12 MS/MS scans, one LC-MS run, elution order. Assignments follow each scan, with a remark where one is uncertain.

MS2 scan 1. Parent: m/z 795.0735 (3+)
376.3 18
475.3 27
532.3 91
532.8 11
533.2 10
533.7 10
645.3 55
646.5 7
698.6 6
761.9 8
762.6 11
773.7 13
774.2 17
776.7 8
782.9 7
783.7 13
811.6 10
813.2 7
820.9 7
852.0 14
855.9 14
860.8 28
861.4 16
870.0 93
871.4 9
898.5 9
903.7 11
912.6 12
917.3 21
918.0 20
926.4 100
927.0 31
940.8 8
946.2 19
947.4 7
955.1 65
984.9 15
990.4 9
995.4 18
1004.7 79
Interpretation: ADIDYNTSEAHTTYGVIGVK[TMT6plex], highly likely
Elemental formula: C102[13C]4H164N25[15N]O36
Theoretical neutral mass: 2382.1906 Da
Intensity explained: 67%
Backbone bonds with an ion: 6 of 19
Organism: Escherichia coli
Annotated peaks: y(1) (376.3), y(2) (475.3), y(3) (532.3), y(4) (645.3), b(14)-H2O 2+ (782.9), b(16)-H2O 2+ (860.8), b(16) 2+ (870.0), y(15) 2+ (903.7), b(17)-H2O 2+ (917.3), b(17) 2+ (926.4), b(18) 2+ (955.1), y(16) 2+ (984.9), b(19)-H2O 2+ (995.4), b(19) 2+ (1004.7)

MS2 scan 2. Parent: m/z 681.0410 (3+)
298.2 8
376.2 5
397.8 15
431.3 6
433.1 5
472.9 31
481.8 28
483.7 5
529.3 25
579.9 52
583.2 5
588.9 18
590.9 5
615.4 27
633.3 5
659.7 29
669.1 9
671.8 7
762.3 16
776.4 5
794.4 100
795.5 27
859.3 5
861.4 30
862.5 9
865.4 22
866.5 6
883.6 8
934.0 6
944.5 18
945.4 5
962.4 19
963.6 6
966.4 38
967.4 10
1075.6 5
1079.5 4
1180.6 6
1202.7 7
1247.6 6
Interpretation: [TMT6plex]-FQQEVTITAPNGLHTR, almost certain
Elemental formula: C87[13C]4H146N25[15N]O27
Theoretical neutral mass: 2040.0955 Da
Intensity explained: 79%
Backbone bonds with an ion: 10 of 15
Organism: Escherichia coli
Annotated peaks: y(7) 2+ (397.8), b(5) 2+ (431.3), y(8) 2+ (433.1), b(6) 2+ (481.8), y(9) 2+ (483.7), b(8)-H2O 2+ (579.9), y(5) (583.2), b(8) 2+ (588.9), y(11) 2+ (590.9), b(9)-H2O 2+ or b(3)-H2O (615.4), b(3) (633.3), b(4) (762.3), y(7)-H2O (776.4), y(7) (794.4), y(7) isotope (795.5), b(5) (861.4), b(5) isotope (862.5), y(8) (865.4), y(8) isotope (866.5), b(14) 2+ (883.6), b(15) 2+ (934.0), b(6)-H2O (944.5), b(6) (962.4), b(6) isotope (963.6), y(9) (966.4), y(9) isotope (967.4), b(7) (1075.6), y(10) (1079.5), y(11) (1180.6), b(9) (1247.6)

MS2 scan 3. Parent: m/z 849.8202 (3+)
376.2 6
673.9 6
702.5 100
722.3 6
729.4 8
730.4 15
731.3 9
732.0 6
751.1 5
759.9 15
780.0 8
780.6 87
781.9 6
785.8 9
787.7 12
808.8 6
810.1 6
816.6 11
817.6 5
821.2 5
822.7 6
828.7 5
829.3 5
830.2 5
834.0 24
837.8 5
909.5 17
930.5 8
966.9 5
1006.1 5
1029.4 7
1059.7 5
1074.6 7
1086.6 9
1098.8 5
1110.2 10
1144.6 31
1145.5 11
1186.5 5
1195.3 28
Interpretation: [TMT6plex]-VAQSDSVIN[Deamidated]GLK[TMT6plex]EENQK[TMT6plex], almost certain
Elemental formula: C101[13C]12H190N25[15N]3O37
Theoretical neutral mass: 2546.4160 Da
Intensity explained: 50%
Backbone bonds with an ion: 8 of 16
Organism: Escherichia coli
Annotated peaks: y(1) (376.2), y(8) 2+ (702.5), y(4)-H2O (729.4), b(5) (730.4), b(5) isotope (731.3), y(9)-H2O 2+ (751.1), y(9) 2+ (759.9), y(10) 2+ (816.6), y(12) 2+ (909.5), y(13) 2+ (966.9), b(8) (1029.4), y(15) 2+ (1074.6), b(16) 2+ (1086.6), y(16) 2+ (1110.2), b(9) (1144.6), b(9) isotope (1145.5)

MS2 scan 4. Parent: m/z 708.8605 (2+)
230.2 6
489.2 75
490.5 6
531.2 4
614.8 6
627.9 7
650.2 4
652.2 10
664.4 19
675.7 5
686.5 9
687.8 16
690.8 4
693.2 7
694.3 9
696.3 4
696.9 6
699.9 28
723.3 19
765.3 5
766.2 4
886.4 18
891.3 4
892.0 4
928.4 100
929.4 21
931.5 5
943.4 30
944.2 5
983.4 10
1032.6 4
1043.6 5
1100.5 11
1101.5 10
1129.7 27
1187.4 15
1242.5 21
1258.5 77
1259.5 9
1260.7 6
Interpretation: [TMT6plex]-SGDYAYGWLR, almost certain
Elemental formula: C63[13C]4H94N15[15N]O18
Theoretical neutral mass: 1415.7037 Da
Intensity explained: 58%
Backbone bonds with an ion: 7 of 9
Organism: Escherichia coli
Annotated peaks: b(3) (489.2), y(4) (531.2), b(4) (652.2), y(5) (694.3), precursor-H2O 2+ (699.9), b(5) (723.3), y(6) (765.3), b(6) (886.4), y(7) (928.4), y(7) isotope (929.4), b(7) (943.4), b(7) isotope (944.2), y(9) (1100.5), y(9) isotope (1101.5), b(9) (1242.5)

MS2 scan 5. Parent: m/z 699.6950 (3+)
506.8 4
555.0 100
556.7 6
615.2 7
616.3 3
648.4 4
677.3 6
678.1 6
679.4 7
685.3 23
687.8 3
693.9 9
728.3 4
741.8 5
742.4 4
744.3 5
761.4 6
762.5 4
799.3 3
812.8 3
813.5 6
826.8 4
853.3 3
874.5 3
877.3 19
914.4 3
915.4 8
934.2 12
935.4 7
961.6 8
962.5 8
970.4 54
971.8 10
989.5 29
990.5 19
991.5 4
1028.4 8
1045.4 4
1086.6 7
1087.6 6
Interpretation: [TMT6plex]-DTTTIIDGVGEEAAIQGR, carrying a sodium ion in place of a proton (+21.982 Da) at an undetermined site, about even
Annotated peaks: y(11) 2+ (555.0), y(6) (615.2), y(6) isotope (616.3), b(4) (648.4), b(11) 2+ (677.3), precursor-H2O 3+ (693.9), b(12) 2+ (741.8), y(7) (744.3), b(5) (761.4), b(5) isotope (762.5), b(6) (874.5), y(8)-H2O or y(17) 2+ (877.3), b(7) (989.5), b(7) isotope (990.5), b(8)-H2O (1028.4)

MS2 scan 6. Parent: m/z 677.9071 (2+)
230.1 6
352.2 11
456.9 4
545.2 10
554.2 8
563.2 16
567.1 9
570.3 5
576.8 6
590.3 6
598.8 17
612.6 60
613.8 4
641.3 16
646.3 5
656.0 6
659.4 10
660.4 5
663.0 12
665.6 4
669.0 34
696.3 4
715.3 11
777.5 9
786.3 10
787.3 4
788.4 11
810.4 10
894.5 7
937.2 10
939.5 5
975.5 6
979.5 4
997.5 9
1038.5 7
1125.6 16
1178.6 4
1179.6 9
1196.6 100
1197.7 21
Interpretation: [TMT6plex]-SVEEILGK[TMT6plex] plus a sodium ion in place of a proton (+21.982 Da), site not determined, about even
Annotated peaks: b(3) (545.2), y(4) (659.4), y(4) isotope (660.4), precursor-H2O 2+ (669.0), b(4) (696.3), y(5) (810.4), a(6) (894.5), y(6) (939.5), b(7) (979.5), y(7) (1038.5)

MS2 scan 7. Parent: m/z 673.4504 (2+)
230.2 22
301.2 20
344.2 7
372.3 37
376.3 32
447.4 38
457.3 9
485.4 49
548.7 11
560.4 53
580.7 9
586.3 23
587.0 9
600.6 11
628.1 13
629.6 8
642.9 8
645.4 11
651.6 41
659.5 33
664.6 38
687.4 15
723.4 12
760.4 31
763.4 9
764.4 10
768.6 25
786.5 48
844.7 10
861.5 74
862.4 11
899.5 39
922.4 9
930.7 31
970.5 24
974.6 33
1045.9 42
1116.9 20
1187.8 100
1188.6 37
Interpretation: [TMT6plex]-AAITTVLAK[TMT6plex], almost certain
Elemental formula: C56[13C]8H114N12[15N]2O16
Theoretical neutral mass: 1344.8746 Da
Intensity explained: 58%
Backbone bonds with an ion: 8 of 8
Organism: Escherichia coli
Annotated peaks: b(1) (301.2), a(2) (344.2), b(2) (372.3), y(1) (376.3), y(2) (447.4), a(3) (457.3), b(3) (485.4), y(3) (560.4), b(4) (586.3), y(4) (659.5), precursor-H2O 2+ (664.6), b(5) (687.4), y(5) (760.4), b(6) (786.5), y(6) (861.5), y(6) isotope (862.4), b(7) (899.5), b(8) (970.5), y(7) (974.6)

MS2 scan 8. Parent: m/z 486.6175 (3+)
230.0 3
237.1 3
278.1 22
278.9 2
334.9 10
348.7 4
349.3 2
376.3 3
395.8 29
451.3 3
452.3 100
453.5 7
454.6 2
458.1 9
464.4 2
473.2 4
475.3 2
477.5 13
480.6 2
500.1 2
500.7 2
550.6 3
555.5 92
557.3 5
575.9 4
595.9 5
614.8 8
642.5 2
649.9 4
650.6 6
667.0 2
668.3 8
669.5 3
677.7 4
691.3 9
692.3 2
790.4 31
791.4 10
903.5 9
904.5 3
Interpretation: [TMT6plex]-ADAFGVLPPVSR, highly likely
Elemental formula: C64[13C]4H109N16[15N]O18
Theoretical neutral mass: 1456.8241 Da
Intensity explained: 81%
Backbone bonds with an ion: 5 of 11
Organism: Escherichia coli
Annotated peaks: y(5) 2+ (278.1), y(6) 2+ (334.9), b(6) 2+ (395.8), b(7) 2+ (452.3), y(4) (458.1), y(9)-H2O 2+ (477.5), y(5) (555.5), b(11) 2+ (642.5), y(6) (668.3), b(5) (691.3), b(5) isotope (692.3), b(6) (790.4), b(6) isotope (791.4), b(7) (903.5), b(7) isotope (904.5)

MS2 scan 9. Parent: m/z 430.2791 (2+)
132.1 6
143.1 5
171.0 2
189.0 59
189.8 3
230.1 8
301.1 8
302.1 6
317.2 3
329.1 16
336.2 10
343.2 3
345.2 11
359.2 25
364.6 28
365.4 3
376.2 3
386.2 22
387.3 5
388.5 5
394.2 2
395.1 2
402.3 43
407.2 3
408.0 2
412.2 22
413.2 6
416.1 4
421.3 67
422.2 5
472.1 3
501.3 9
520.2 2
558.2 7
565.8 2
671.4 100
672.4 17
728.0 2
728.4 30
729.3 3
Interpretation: [TMT6plex]-SAIGLGL, almost certain
Elemental formula: C36[13C]4H71N8[15N]O11
Theoretical neutral mass: 858.5378 Da
Intensity explained: 58%
Backbone bonds with an ion: 5 of 6
Organism: Escherichia coli
Annotated peaks: y(1) (132.1), y(2)-H2O (171.0), y(2) (189.0), b(1) (317.2), y(4) (359.2), precursor-H2O 2+ (421.3), b(3) (501.3), b(4) (558.2), b(5) (671.4), b(5) isotope (672.4), b(6) (728.4), b(6) isotope (729.3)

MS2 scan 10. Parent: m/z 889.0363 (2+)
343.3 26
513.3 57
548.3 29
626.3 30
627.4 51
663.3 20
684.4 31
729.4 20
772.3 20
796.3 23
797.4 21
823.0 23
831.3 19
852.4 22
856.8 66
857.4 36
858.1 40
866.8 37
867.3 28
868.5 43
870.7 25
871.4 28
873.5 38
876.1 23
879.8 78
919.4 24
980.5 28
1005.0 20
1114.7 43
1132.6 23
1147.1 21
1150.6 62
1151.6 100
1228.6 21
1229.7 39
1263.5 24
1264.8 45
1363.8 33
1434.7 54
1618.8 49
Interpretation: [TMT6plex]-IAVIGLTTDDTAK[TMT6plex] with an M+1 precursor, almost certain
Elemental formula: C73[13C]8H140N16[15N]2O25
Theoretical neutral mass: 1775.0446 Da
Intensity explained: 30%
Backbone bonds with an ion: 6 of 12
Organism: Escherichia coli
Annotated peaks: b(1) (343.3), b(3) (513.3), y(3) (548.3), b(4) (626.3), y(4) (663.3), b(6) (796.3), precursor-H2O 2+ (879.8), y(7) or b(8)-H2O (980.5), y(9)-H2O (1132.6), y(9) (1150.6), b(10) (1228.6), y(10) (1263.5)

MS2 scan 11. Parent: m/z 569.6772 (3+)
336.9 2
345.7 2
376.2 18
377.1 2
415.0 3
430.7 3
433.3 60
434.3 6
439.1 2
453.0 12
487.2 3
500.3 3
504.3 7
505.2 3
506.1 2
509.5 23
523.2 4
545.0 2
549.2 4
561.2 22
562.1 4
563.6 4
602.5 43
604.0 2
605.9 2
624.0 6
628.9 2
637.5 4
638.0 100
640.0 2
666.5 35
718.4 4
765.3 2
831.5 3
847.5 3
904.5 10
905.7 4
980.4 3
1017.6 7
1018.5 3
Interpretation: [TMT6plex]-YIVIEGLEGAGK[TMT6plex], almost certain
Elemental formula: C73[13C]8H133N15[15N]2O22
Theoretical neutral mass: 1706.0020 Da
Intensity explained: 88%
Backbone bonds with an ion: 8 of 11
Organism: Escherichia coli
Annotated peaks: y(5) 2+ (345.7), y(1) (376.2), y(1) isotope (377.1), y(7) 2+ (430.7), y(2) (433.3), y(2) isotope (434.3), b(6) 2+ (453.0), b(7)-H2O 2+ (500.3), y(3) (504.3), y(3) isotope (505.2), b(7) 2+ (509.5), y(4) (561.2), y(4) isotope (562.1), b(9) 2+ (602.5), b(10)-H2O 2+ (628.9), b(10) 2+ (638.0), b(11) 2+ (666.5), b(4) (718.4), b(5) (847.5), b(6) (904.5), b(6) isotope (905.7), b(7) (1017.6), b(7) isotope (1018.5)

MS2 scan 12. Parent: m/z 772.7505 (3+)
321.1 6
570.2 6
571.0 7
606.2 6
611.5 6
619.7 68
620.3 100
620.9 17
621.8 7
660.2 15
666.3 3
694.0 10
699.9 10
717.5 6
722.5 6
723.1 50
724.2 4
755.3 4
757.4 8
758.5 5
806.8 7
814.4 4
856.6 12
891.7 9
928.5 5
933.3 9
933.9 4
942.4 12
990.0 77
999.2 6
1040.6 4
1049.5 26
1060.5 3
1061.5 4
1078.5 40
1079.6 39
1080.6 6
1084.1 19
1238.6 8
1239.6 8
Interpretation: [TMT6plex]-GIEEVGPNNVPYIVATITSN, highly likely
Elemental formula: C100[13C]4H167N24[15N]O34
Theoretical neutral mass: 2315.2212 Da
Intensity explained: 39%
Backbone bonds with an ion: 8 of 19
Organism: Escherichia coli
Annotated peaks: y(3) (321.1), y(6) (606.2), b(10) 2+ (620.3), b(5) (757.4), b(6) (814.4), b(15) 2+ (891.7), b(16)-H2O 2+ (933.3), b(16) 2+ (942.4), b(18) 2+ (1049.5), y(10)-H2O (1060.5), y(10)-NH3 (1061.5), y(10) (1078.5), b(19)-H2O 2+ or b(19)-NH3 2+ (1084.1), b(10) (1238.6)

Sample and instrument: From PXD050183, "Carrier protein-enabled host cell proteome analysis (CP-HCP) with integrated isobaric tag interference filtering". This sample is of Escherichia coli origin. Proteolysis: trypsin. Data were collected with CID fragmentation on Orbitrap Fusion. Fragments were measured at unit resolution, so match them within 0.5 m/z.